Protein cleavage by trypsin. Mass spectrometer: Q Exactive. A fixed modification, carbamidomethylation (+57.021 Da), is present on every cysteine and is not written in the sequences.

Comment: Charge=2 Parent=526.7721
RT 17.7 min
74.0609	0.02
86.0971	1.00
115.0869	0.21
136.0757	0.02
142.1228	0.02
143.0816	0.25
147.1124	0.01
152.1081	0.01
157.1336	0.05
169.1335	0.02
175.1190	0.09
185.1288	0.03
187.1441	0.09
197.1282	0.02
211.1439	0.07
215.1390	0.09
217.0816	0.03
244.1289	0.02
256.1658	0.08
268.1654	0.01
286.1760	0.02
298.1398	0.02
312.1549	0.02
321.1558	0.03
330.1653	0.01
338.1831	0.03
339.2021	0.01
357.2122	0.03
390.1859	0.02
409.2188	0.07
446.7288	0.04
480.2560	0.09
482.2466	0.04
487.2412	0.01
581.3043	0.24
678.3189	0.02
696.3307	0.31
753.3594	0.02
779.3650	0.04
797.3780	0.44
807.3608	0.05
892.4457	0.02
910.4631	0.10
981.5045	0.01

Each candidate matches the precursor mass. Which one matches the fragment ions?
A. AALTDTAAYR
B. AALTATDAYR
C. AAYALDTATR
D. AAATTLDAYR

A; AALTDTAAYR.

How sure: confident, 99%
Annotated peaks:
Imm-L/I	86.0971
y7	797.3780
y6	696.3307
b2	143.0816
y5	581.3043
a2	115.0869
y8	910.4631
internal LT-CO	187.1441
y1	175.1190
y4	480.2560
internal LT	215.1390
b3	256.1658
y3	409.2188
internal AL-CO	157.1336
y8-H2O^2	446.7288
y7-H2O	779.3650
y9-H2O^2	482.2466
b4	357.2122
y2-NH3	321.1558
internal TD	217.0816
y2	338.1831
internal AL	185.1288
y7-H2O^2	390.1859
internal LT-H2O	197.1282
internal ALT	286.1760
y8-H2O	892.4457
y6-H2O	678.3189
Imm-T	74.0609
internal LTD-H2O	312.1549
internal TAA	244.1289
Imm-Y	136.0757
internal LTD	330.1653
internal ALT-H2O	268.1654
b4-H2O	339.2021
y9	981.5045